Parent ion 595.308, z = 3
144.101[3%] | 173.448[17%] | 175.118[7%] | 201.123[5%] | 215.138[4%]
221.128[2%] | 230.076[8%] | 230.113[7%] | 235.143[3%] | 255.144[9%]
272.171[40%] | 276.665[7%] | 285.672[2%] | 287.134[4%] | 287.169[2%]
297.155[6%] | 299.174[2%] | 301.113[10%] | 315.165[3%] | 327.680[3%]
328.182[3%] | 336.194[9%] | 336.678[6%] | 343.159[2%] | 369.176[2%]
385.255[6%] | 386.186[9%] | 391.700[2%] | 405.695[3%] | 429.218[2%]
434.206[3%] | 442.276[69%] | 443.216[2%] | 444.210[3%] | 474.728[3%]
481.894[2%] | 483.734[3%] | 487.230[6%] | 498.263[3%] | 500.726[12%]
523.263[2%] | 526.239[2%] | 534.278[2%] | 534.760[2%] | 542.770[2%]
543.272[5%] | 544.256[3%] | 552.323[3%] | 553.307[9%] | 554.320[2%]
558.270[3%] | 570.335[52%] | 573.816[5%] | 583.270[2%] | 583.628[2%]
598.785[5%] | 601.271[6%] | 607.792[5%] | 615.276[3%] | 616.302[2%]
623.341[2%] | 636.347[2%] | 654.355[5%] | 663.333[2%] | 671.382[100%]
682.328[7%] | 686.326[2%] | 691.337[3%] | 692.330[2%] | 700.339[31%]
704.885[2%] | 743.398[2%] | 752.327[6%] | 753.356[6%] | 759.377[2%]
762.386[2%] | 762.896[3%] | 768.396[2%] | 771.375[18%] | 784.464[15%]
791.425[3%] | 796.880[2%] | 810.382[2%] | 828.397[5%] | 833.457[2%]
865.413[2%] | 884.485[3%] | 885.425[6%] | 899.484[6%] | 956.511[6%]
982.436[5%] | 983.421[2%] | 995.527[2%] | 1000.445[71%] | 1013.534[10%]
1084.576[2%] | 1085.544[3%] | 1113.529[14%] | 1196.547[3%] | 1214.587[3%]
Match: TFHTGGVAGGDITQGLPR, 99%
Modified residues: none
Bond coverage: 16 of 17
Order not fixed by the main ion series: T1-F2
Fragment ions: y1 at 175.118 | y2 at 272.171 | y3 at 385.255 | y4 at 442.276 | y5 at 570.335 | y5^2+ at 285.672 | y6 at 671.382 | y6^2+ at 336.194 | y7 at 784.464 | y8 at 899.484 | y9 at 956.511 | y10 at 1013.534 | y11 at 1084.576 | y16^2+ at 768.396 | b3 at 386.186 | b4 at 487.230 | b5 at 544.256 | b6 at 601.271 | b7 at 700.339 | b8 at 771.375 | b9 at 828.397 | b10 at 885.425 | b10^2+ at 443.216 | b11 at 1000.445 | b11^2+ at 500.726 | b12 at 1113.529 | b13 at 1214.587 | b13^2+ at 607.792 | y2-NH3 at 255.144 | y5-NH3 at 553.307 | y6-NH3 at 654.355 | y6-NH3^2+ at 327.680 | y10-H2O at 995.527 | y10-H2O^2+ at 498.263 | y11-NH3^2+ at 534.278 | b5-H2O at 526.239 | b7-H2O at 682.328 | b9-H2O at 810.382 | b9-H2O^2+ at 405.695 | b10-H2O^2+ at 434.206 | b11-H2O at 982.436 | b13-H2O^2+ at 598.785 | b17-NH3^2+ at 796.880 | a2 at 221.128 | internal IT at 215.138 | internal GGD at 230.076 | internal TQ at 230.113 | internal TQG at 287.134 | internal AGGD at 301.113 | internal TGGV at 315.165 | internal GGDI at 343.159

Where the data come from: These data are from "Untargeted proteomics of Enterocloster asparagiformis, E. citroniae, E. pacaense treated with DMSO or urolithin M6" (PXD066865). Sample conditions: material: cell lysate; treatment: vehicle (DMSO); time: 4 h. Digest: trypsin. Instrument used: Orbitrap Fusion.